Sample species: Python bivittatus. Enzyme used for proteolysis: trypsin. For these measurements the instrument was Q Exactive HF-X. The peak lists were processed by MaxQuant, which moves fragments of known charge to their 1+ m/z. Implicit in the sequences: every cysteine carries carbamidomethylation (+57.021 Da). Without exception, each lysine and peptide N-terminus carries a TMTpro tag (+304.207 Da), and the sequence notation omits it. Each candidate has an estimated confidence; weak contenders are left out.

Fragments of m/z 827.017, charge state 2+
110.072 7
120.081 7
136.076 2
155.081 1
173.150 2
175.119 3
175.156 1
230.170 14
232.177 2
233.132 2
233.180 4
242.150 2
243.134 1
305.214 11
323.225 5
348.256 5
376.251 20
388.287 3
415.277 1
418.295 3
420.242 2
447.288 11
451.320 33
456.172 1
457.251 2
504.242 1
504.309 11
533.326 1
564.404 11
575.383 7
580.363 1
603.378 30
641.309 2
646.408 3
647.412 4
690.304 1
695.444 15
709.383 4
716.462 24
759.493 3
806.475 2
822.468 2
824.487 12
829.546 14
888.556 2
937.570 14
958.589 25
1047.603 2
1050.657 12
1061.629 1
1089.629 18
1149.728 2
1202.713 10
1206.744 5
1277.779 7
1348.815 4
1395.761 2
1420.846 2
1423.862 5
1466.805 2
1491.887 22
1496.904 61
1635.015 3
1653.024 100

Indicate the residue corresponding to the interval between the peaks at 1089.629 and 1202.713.
Difference 113.084, in line with leucine or isoleucine (L/I) (residue mass 113.084).

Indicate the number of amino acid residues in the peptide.
Residue count: 10.

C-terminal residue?
That is lysine (K).

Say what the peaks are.
451.320 is y1 +K | 564.404 is y2 +I | 695.444 is y3 +M | 824.487 is y4 +E | 937.570 is y5 +L | 1050.657 is y6 +I | 1149.728 is y7 +V | 1206.744 is y8 +G | 1277.779 is y9 +A | 376.251 is b1 +A | 447.288 is b2 +A | 504.309 is b3 +G | 603.378 is b4 +V | 716.462 is b5 +I | 829.546 is b6 +L | 958.589 is b7 +E | 1089.629 is b8 +M | 1202.713 is b9 +I | 806.475 is y4-H2O | 348.256 is a1 | 575.383 is a4 | 1061.629 is a8 | 1653.024 is p | 243.134 is internal LE | 305.214 is intact tag

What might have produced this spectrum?
AAGVILEMIK (firm, 99%)

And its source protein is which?
RuvB-like helicase (RUVBL2, A0A9F2NH56), residues 54 to 63.

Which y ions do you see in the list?
y1, y2, y3, y4, y5, y6, y7, y8 and y9.